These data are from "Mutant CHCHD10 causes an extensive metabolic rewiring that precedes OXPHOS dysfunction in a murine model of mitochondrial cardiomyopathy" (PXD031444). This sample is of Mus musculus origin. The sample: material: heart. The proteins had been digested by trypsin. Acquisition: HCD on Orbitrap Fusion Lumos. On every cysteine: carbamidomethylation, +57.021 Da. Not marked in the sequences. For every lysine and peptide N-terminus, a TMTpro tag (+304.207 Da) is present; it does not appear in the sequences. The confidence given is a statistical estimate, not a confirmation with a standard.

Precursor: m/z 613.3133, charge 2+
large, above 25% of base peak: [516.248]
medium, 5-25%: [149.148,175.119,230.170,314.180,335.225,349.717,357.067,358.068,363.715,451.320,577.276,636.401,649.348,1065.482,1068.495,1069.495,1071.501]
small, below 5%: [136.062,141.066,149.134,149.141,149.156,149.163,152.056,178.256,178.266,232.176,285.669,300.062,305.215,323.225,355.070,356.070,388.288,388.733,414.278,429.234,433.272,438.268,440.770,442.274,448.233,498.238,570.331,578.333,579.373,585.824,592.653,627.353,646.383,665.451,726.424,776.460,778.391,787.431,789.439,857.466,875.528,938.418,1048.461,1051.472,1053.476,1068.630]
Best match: QTDECIR
Confidence in the match: probable
PTMs: only the fixed ones; Monoisotopic mass: 1224.6093 Da; Matched intensity: 11%; Bonds covered: 5 of 6; Measured neutral mass: 1224.612 Da; Residues the ladder does not order: T2-D3
Ion assignments: 175.12 (y1), 448.23 (y3), 577.28 (y4), 433.27 (b1), 649.35 (b3), 778.39 (b4), 938.42 (b5), 305.22 (cleaved tag)